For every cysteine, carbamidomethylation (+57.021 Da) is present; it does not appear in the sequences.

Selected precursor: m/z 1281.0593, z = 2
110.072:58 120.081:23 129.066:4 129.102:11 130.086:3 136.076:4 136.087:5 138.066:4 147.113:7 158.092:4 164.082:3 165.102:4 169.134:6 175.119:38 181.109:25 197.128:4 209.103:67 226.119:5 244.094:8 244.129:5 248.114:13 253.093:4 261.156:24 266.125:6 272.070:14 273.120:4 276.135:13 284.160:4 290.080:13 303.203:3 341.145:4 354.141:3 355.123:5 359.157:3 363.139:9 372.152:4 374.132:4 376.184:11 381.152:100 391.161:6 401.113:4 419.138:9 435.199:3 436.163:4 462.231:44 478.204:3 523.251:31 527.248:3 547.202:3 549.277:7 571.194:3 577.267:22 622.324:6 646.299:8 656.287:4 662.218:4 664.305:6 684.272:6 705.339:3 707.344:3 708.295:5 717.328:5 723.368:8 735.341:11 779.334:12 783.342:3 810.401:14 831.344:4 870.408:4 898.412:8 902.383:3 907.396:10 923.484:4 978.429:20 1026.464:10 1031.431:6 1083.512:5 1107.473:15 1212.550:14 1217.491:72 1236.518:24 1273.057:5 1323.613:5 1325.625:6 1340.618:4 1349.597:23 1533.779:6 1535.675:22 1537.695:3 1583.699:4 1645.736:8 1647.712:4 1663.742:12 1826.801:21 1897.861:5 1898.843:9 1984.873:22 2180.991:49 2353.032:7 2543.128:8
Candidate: HAGDPVSAYQWLEEAQAMDTADR - fairly high
Chemical formula: C109H161N31O39S
Monoisotopic mass: 2560.1289 Da
Precursor mass error: -9.7 ppm
Intensity explained: 64%
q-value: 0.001
Precursor neutral mass: 2560.104 Da
Order not shown by the fragments: H1-A2, T20-D22
Identified fragments: immonium H 110.072, int AG 129.066, immonium Y 136.076, y1-NH3 158.092, int PV-CO 169.134, y1 175.119, a2 181.109, int PV 197.128, b2 209.103, int AGD 244.094, b3-H2O 248.114, b3 266.125, y2-NH3 273.120, int PVS 284.160, int AGDP 341.145, b4-H2O 363.139, b4 381.152, y4 462.231, b5 478.204, a6 549.277, b6 577.267, b7-H2O 646.299, b7 664.305, a8 707.344, y6 708.295, b8-H2O 717.328, b8 735.341, y7 779.334, a9 870.408, b9 898.412, y8 907.396, y9 978.429, b10 1026.464, y10 1107.473, b11 1212.550, y11 1236.518, b12 1325.625, y12 1349.597, y13 1535.675, b14 1583.699, y14-H2O 1645.736, y14 1663.742, y15 1826.801, b18 1984.873, y19 2180.991, y21 2353.032

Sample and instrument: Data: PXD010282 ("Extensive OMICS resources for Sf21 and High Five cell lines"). Organisms in this study: Spodoptera frugiperda and Trichoplusia ni. Sample conditions: strain: Sf21; material: cells; extract: tryptic peptides, high pH reversed-phase prefractionated; method: MaxQuant Andromeda peak list, HCD FTMS. Enzyme: trypsin. Multiply charged fragments may be listed at their singly charged m/z, since the data were charge-deconvoluted.